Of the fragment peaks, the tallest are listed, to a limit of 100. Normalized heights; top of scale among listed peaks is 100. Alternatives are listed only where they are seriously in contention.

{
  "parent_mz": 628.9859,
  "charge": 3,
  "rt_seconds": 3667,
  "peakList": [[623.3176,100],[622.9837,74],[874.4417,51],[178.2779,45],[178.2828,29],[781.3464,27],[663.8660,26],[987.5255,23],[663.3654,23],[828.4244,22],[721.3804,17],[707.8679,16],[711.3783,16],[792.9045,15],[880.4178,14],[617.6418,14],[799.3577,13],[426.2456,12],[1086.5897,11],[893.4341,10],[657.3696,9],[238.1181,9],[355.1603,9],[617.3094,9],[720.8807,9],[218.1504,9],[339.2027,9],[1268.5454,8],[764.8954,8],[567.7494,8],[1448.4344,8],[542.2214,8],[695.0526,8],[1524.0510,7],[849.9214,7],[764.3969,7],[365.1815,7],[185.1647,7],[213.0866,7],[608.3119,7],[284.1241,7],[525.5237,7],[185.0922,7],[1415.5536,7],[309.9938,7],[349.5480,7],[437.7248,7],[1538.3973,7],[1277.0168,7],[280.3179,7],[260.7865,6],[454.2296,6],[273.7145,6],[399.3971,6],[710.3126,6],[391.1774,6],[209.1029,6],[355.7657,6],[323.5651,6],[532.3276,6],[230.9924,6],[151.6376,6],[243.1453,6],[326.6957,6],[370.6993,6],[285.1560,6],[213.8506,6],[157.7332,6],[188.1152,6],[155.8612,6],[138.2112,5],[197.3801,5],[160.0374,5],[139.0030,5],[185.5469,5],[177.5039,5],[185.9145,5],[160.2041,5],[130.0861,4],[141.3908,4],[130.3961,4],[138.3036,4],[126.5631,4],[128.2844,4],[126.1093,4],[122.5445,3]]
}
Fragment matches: y2 +AK = 218.15, y4 +HA = 426.25, y7 +DAV = 711.38, y8 +Y = 874.44, y8²⁺ = 437.72, y9 +I = 987.53, y10 +V = 1086.59, y13²⁺ +PAA = 663.37, y14²⁺ +D = 720.88, y15²⁺ +S = 764.40, y16²⁺ +G = 792.90, y17²⁺ +A = 828.42, b9 = 799.36, y1-NH3 = 130.09, b2-NH3 = 213.09, b3-NH3 = 284.12, b6-H2O = 542.22, b8-H2O = 710.31, b9-H2O = 781.35, b10-H2O = 880.42, prec-H2O³⁺ = 622.98, HA internal = 209.10, PAAV internal = 339.20, DPAA internal = 355.16, prec-H2O³⁺ iso1 = 623.32, y13²⁺ iso1 = 663.87, y15²⁺ iso1 = 764.90
Candidates, best first:
1. QTAGSDPAAVIYDAVHAAK 99%
PTMs: none; Chemical formula: C82H129N23O28; Precursor mass error: -1.0 ppm; Protein match: Signal recognition particle receptor FtsY (ftsY, P51835); Position in protein: 181-199; Residues the ladder does not order: Q1-T2, P7-A9, D13-V15, H16-A17, A18-K19

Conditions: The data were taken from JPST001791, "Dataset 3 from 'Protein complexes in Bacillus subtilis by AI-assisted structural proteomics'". organism=Bacillus subtilis subsp. subtilis str. 168. Protein digestion was performed with trypsin. Acquisition was done on Orbitrap Fusion Lumos.